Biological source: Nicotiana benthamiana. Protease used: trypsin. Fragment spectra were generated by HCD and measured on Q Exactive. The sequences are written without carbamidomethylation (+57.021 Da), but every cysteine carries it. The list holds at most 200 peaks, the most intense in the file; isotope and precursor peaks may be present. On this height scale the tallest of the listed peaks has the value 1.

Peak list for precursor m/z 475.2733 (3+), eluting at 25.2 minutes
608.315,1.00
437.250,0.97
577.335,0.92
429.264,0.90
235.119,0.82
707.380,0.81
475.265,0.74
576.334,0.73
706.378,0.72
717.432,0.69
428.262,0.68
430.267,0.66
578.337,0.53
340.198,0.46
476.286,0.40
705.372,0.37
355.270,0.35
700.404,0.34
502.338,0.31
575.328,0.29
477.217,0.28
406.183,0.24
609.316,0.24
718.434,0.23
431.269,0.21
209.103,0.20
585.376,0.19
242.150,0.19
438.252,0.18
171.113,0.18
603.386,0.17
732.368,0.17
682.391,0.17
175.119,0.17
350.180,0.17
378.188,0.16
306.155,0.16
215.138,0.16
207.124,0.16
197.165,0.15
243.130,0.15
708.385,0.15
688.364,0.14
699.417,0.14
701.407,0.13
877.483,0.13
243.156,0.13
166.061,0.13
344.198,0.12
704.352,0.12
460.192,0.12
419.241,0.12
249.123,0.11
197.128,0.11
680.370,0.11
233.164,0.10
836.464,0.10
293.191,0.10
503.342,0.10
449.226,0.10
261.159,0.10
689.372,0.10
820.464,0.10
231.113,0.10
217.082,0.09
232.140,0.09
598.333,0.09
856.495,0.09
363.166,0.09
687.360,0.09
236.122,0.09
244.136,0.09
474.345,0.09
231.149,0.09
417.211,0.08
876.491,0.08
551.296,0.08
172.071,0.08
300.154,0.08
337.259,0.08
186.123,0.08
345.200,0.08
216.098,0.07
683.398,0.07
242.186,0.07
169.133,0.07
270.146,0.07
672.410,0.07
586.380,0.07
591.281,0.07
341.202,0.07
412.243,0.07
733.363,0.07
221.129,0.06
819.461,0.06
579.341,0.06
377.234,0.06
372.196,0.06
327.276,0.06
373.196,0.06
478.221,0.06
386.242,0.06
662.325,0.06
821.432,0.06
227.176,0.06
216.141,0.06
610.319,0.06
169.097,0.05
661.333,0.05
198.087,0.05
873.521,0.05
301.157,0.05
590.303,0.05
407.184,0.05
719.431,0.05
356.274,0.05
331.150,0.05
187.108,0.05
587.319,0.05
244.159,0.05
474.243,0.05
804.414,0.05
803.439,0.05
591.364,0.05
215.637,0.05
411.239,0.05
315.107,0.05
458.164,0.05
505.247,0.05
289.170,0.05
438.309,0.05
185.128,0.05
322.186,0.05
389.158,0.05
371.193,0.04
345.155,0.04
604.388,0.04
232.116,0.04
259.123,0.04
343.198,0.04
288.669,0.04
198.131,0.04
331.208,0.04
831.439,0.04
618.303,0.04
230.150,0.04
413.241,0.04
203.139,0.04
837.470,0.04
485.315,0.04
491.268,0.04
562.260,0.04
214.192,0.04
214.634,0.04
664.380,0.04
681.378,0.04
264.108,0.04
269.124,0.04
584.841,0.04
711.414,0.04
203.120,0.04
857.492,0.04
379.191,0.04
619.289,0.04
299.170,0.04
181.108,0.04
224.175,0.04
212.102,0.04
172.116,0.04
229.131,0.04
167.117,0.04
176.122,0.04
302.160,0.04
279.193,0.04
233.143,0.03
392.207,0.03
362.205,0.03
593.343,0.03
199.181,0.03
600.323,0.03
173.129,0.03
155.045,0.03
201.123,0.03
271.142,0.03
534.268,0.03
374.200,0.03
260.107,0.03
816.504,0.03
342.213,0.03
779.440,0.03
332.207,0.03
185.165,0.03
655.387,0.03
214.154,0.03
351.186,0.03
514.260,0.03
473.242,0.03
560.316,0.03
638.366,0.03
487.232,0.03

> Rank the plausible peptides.
KIIFTNVGNPHAL
Confidence in the match: 0.99

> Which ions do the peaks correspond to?
- b3-H2O²⁺, 169.133
- y2-H2O, 185.128
- y2, 203.139
- a2, 214.192
- b2-H2O, 224.175
- b2, 242.186
- internal-GNP, 269.124
- internal-NVG, 271.142
- b5-H2O²⁺, 293.191
- internal-PHA, 306.155
- y3-H2O, 322.186
- a3, 327.276
- b3-H2O, 337.259
- y3, 340.198
- y3 M+1, 341.202
- internal-IFT-H2O, 344.198
- internal-FTN-H2O, 345.155
- b3, 355.270
- b3 M+1, 356.274
- internal-IFT, 362.205
- internal-FTN, 363.166
- internal-GNPH, 406.183
- internal-GNPH M+1, 407.184
- y4-H2O, 419.241
- b8-H2O²⁺, 428.262
- y4, 437.250
- y4 M+1, 438.252
- a4, 474.345
- b4-NH3, 485.315
- b4, 502.338
- b4 M+1, 503.342
- y5-NH3, 534.268
- y5, 551.296
- b5-H2O, 585.376
- b5-H2O M+1, 586.380
- y6-NH3, 591.281
- b5, 603.386
- b5 M+1, 604.388
- y6, 608.315
- y6 M+1, 609.316
- y6 M+2, 610.319
- b6-H2O, 699.417
- b6-NH3, 700.404
- b6-NH3 M+1, 701.407
- y7, 707.380
- y7 M+1, 708.385
- b6, 717.432
- b6 M+1, 718.434
- b6 M+2, 719.431
- b7, 816.504
- y8, 821.432
- b8-NH3, 856.495
- b8-NH3 M+1, 857.492
- b8, 873.521

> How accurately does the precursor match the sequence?
Error in ppm: -0.2 (calculated m/z 475.2734).

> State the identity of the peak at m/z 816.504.
Peak m/z 816.504 -> b7: the first 7 residues (KIIFTNV), charge 1+.

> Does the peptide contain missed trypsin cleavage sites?
The count is 1, after K1.

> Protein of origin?
Glutamate--glyoxylate aminotransferase 2 (LOC104216677, A0A1U7VJI5, Nicotiana sylvestris), residues 39 to 51 (not unique: other genes encoding it, 3).